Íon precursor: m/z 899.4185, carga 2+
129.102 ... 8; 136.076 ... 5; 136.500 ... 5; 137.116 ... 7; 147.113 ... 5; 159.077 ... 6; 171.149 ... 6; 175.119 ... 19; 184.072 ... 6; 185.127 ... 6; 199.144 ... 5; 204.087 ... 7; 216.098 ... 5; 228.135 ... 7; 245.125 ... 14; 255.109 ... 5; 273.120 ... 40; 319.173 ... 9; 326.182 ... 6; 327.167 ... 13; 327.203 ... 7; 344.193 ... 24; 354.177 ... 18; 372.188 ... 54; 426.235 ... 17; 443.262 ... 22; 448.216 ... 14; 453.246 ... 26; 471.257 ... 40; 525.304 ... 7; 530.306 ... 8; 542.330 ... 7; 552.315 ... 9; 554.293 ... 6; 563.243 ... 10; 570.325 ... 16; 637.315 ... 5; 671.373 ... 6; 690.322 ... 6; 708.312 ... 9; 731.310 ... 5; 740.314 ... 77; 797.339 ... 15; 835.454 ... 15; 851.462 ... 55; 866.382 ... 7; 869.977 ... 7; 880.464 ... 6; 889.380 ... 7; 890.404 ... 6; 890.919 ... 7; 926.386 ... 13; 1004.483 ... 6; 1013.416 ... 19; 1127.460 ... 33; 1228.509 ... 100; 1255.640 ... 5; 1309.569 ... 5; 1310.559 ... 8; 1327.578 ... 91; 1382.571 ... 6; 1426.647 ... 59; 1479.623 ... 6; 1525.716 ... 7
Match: GSGAVVVTNSESFDESGR - 99%
Formula: C73H116N22O31
Calculated monoisotopic mass: 1796.8177 Da
Intensity explained: 68%
Protein's organism: Drosophila melanogaster
Ion assignments:
ion	m/z
y11	1228.509
y12	1327.578
y13	1426.647
b5	372.188
b6	471.257
b4	273.120
y10	1127.460
b6-H2O	453.246
a5	344.193
a6	443.262
y1	175.119
y9	1013.416
b5-H2O	354.177
b7	570.325
y7	797.339
a4	245.125
y4	448.216
y8	926.386
y5	563.243
y3	319.173
b7-H2O	552.315
y12-NH3	1310.559
GAV internal	228.135
y14	1525.716
a7	542.330
GAVV internal	327.203
b3-H2O	184.072
b8	671.373
p-H2O++	890.404
VV-CO internal	171.149
VV internal	199.144
TN internal	216.098
y12-H2O	1309.569
b4-H2O	255.109

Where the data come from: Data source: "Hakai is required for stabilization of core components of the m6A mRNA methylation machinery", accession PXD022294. The origin of the sample is Drosophila melanogaster. Sample conditions: strain: S2R+; material: cells; silac mix: Hakai knockdown (heavy) vs lacZ control knockdown (light), forward. Digestion enzyme: trypsin. Instrument: Q Exactive Plus; fragmentation: HCD.